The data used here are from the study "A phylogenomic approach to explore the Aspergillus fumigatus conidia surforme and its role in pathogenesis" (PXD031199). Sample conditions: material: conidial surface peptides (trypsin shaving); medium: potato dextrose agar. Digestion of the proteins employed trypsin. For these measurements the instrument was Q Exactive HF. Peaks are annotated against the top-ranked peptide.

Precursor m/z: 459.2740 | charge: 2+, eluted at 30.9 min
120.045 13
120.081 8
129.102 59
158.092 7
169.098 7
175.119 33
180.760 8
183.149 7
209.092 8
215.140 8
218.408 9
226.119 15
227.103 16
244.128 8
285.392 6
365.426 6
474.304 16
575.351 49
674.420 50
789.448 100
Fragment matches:
- 789.448: y7
- 674.420: y6
- 575.351: y5
- 175.119: y1
- 474.304: y4
- 227.103: b2-NH3
- 226.119: b2-H2O
- 244.128: b2
- 158.092: y1-NH3
Peptide call: KDVTSLVR (near certain)
Mods: none; Calculated mass: 916.5342 Da; Matched intensity: 68%; Cleavages seen: 5 of 7; Precursor neutral mass: 916.533 Da; Termini: one end was not made by the enzyme